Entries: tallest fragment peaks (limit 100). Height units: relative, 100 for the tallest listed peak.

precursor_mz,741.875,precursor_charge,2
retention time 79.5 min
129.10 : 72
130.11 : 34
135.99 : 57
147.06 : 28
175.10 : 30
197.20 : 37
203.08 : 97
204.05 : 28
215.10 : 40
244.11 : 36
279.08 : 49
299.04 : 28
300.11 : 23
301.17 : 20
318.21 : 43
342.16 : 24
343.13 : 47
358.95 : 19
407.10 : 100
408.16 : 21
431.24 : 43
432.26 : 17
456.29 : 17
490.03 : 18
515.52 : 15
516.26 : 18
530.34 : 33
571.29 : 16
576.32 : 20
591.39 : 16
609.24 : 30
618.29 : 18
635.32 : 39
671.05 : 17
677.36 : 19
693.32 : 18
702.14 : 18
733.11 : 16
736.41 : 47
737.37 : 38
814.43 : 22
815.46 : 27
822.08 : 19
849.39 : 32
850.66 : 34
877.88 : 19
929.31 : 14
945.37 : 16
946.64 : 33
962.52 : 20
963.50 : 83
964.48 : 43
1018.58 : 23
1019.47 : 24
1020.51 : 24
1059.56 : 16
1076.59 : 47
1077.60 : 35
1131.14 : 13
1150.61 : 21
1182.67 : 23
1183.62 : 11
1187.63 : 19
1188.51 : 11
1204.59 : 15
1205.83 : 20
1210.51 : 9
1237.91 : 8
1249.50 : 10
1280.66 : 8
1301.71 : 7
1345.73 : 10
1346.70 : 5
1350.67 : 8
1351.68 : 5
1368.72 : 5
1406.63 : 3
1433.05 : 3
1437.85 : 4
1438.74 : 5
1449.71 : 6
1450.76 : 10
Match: MM(ox)QINLTGFLNGK (moderate); else M(ox)MQINLTGFLNGK (very weak)
Same sequence; the site is what is uncertain.
Neutral mass: 1481.735 Da
Fragment matches under the best match:
* 129.10 = y1-H2O
* 147.06 = y1
* 279.08 = b2
* 318.21 = y3
* 407.10 = b3
* 408.16 = b3 isotope
* 431.24 = y4
* 432.26 = y4 isotope
* 618.29 = y6-NH3
* 635.32 = y6
* 733.11 = prec-H2O 2+
* 736.41 = y7
* 849.39 = y8
* 963.50 = y9
* 964.48 = y9 isotope
* 1059.56 = y10-NH3
* 1076.59 = y10
* 1077.60 = y10 isotope
* 1187.63 = y11-NH3
* 1188.51 = y11-NH3 isotope
* 1204.59 = y11

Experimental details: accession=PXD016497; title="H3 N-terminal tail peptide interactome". The sample originates from Xenopus laevis. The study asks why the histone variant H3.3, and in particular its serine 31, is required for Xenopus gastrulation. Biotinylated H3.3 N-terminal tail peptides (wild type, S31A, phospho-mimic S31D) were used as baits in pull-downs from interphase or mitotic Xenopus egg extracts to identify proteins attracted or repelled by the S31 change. Sample conditions: material: egg extract; extract: biotinylated H3.3 N-terminal tail peptide pull-down, streptavidin beads. Proteolytic enzyme: trypsin. How were the spectra acquired? On Orbitrap Fusion, using HCD. The fragment scans are low resolution (about ±0.5 m/z).